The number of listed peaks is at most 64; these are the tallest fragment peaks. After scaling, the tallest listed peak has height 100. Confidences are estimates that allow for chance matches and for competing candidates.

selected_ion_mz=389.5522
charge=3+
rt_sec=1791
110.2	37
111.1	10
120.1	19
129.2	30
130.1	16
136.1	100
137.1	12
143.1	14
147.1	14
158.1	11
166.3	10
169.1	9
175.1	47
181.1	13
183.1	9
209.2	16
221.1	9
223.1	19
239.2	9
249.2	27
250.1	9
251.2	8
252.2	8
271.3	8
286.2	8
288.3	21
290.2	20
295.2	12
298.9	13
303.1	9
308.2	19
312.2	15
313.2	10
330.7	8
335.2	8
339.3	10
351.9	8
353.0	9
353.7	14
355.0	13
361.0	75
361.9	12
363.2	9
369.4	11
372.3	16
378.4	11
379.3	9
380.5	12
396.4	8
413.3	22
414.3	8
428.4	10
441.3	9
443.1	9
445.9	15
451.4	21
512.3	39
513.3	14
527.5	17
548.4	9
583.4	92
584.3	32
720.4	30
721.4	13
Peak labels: y1 +R at 175.1, y2 +H at 312.2, y3 +T at 413.3, y4 +V at 512.3, y5 +A at 583.4, y6 +H at 720.4, y6 2+ at 361.0, y8 2+ +GI at 445.9, y9 2+ +Y at 527.5, b8 2+ at 428.4, y1-NH3 at 158.1, a2 at 249.2, Imm-H at 110.2, Imm-Y at 136.1, y3 isotope at 414.3, y4 isotope at 513.3, y6 isotope at 721.4
Best candidate: LYGIHAVTHR, high, 99%
Mods: none; Theoretical neutral mass: 1165.6356 Da; Explained intensity: 49%; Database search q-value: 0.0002; Neutral mass: 1165.635 Da; Residues the ladder does not order: G3-I4

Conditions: Enzymatic digestion was performed using trypsin. Acquisition details: instrument Orbitrap Fusion, fragmentation HCD. MS2 resolution: low (0.5 m/z tolerance).